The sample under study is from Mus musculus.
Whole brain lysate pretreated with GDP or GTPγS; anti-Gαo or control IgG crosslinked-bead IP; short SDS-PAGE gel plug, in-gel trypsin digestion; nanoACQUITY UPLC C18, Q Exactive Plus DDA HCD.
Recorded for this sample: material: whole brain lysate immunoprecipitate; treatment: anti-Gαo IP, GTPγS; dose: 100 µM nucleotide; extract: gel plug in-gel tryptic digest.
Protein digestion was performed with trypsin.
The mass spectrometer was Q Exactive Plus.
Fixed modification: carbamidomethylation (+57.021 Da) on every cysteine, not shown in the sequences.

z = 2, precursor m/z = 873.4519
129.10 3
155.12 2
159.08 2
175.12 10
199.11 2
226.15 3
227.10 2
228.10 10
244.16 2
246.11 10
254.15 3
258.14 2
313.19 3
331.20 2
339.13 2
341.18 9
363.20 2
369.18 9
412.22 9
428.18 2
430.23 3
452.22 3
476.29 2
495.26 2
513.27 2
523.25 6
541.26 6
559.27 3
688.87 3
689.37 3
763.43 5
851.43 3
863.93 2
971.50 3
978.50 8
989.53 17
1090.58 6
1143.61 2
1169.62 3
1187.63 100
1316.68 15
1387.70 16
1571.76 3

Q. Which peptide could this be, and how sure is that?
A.
- TGSIAEPTPESSILSTR 0.99

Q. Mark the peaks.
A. 175.12 y(1)+ | 363.20 y(3)+ | 476.29 y(4)+ | 763.43 y(7)+ | 989.53 y(9)+ | 495.26 y(9)++ | 1090.58 y(10)+ | 1187.63 y(11)+ | 1316.68 y(12)+ | 1387.70 y(13)+ | 159.08 b(2)+ | 246.11 b(3)+ | 430.23 b(5)+ | 559.27 b(6)+ | 971.50 y(9)-H2O+ | 1169.62 y(11)-H2O+ | 228.10 b(3)-H2O+ | 341.18 b(4)-H2O+ | 412.22 b(5)-H2O+ | 541.26 b(6)-H2O+ | 199.11 PT internal | 227.10 EP internal

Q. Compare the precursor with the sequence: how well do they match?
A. Error in ppm: +2.8 (calculated m/z 873.4494).

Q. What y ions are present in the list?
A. y1, y3, y4, y7, y9, y10, y11, y12 and y13.

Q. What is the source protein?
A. Calmin (Clmn, Q8C5W0), residues 395 to 411.